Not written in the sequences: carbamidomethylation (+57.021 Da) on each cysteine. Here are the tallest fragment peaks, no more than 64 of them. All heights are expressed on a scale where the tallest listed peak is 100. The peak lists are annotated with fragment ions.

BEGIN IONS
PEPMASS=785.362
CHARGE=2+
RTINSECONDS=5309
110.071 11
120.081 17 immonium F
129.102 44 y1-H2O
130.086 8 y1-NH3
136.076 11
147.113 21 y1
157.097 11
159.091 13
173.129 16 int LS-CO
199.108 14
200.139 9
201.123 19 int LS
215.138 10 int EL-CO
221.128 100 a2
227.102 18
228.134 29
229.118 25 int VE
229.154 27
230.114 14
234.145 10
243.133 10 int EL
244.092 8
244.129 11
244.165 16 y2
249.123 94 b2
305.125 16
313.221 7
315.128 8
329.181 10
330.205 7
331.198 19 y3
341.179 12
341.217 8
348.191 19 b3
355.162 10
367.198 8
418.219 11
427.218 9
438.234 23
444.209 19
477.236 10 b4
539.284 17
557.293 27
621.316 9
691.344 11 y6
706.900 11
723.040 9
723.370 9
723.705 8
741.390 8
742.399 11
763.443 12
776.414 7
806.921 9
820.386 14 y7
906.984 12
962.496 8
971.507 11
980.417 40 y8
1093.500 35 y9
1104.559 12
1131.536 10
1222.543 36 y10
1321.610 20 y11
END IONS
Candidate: TFVELCECLSSPK (90%)
Mods: only the fixed ones
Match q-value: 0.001
Source protein: RNA-binding protein RO60 (NEMVEDRAFT_v1g199545, A7RN19)
Protein's organism: Nematostella vectensis
Observed mass: 1568.709 Da

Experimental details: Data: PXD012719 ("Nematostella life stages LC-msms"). Organism of origin: Nematostella vectensis. Digest: trypsin. Spectra were acquired by HCD fragmentation; the instrument was Q Exactive.